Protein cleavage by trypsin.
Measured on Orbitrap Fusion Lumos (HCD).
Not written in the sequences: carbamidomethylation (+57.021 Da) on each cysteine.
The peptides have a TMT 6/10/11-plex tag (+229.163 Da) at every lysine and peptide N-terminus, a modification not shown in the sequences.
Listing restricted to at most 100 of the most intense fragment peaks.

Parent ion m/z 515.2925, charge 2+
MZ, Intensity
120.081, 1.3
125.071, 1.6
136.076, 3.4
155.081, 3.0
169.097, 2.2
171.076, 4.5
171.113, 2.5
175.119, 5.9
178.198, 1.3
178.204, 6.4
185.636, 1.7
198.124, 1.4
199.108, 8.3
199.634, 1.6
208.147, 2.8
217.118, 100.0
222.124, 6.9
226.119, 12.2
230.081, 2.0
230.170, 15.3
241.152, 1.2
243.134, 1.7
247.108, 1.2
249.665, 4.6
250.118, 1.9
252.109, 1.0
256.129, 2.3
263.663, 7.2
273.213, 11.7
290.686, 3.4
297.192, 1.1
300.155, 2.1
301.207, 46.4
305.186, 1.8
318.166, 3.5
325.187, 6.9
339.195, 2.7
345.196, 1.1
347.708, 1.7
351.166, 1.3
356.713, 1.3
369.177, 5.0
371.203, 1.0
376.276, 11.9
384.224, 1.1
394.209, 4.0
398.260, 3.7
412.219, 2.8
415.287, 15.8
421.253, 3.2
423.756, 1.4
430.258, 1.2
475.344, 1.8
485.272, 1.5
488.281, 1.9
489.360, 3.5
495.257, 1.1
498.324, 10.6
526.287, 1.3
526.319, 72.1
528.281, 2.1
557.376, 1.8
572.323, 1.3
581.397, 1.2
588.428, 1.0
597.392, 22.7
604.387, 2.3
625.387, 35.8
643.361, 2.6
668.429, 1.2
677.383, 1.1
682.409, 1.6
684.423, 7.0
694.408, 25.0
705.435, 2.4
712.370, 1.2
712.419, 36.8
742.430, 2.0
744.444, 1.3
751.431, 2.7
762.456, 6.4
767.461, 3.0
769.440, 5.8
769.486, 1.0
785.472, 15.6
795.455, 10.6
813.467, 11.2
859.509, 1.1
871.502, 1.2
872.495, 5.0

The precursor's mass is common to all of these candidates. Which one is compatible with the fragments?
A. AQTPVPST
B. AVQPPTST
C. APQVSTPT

C: APQVSTPT.

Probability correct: 98%
Identified fragments: internal PQ-CO (198.124); y(2)-H2O (199.108); y(2) (217.118); internal PQ (226.119); intact tag (230.170); a(1) (273.213); y(3)-H2O (300.155); b(1) (301.207); y(3) (318.166); internal PQV (325.187); b(2) (398.260); internal PQVS (412.219); a(3) (498.324); b(3) (526.319); a(4) (597.392); b(4) (625.387); a(5) (684.423); b(5)-H2O (694.408); b(5) (712.419); a(6) (785.472); b(6)-H2O (795.455); b(6) (813.467)